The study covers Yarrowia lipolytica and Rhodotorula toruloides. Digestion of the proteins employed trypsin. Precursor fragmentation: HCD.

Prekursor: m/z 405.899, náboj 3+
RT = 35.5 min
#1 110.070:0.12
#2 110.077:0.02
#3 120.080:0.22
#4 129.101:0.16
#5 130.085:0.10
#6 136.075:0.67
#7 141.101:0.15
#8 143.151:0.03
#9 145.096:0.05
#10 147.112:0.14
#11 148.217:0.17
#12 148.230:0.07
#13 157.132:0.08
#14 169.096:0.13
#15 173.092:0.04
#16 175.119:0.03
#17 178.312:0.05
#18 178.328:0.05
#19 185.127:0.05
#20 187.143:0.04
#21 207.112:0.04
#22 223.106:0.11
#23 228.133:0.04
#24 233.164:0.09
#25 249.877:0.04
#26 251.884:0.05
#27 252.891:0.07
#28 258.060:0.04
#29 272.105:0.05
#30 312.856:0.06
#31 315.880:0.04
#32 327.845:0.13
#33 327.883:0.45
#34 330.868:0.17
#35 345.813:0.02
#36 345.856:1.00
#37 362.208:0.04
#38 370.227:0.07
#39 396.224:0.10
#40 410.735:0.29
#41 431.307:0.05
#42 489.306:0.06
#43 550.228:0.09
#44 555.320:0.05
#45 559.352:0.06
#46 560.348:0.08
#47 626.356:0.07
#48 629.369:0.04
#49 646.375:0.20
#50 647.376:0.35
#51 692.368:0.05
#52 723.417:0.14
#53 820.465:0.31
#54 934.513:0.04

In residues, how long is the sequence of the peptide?
Residues: 12.

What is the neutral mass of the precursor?
1214.675 Da, found by subtracting 1.00728 from the m/z and multiplying the difference by 3.

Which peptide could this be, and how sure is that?
* PALNPPHTLGAK (0.99)

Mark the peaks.
110.070 imm H; 129.101 y(1)-H2O; 130.085 y(1)-NH3; 141.101 a(2); 147.112 y(1); 169.096 b(2); 362.208 y(7)^2; 396.224 b(4); 410.735 y(8)^2; 489.306 y(5); 626.356 y(6); 723.417 y(7); 820.465 y(8); 934.513 y(9)

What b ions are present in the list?
b2 and b4.

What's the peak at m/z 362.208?
m/z 362.208 = y(7)^2; the last 7 residues (PHTLGAK), charge 2+.

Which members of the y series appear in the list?
y1, y5, y6, y7, y8 and y9.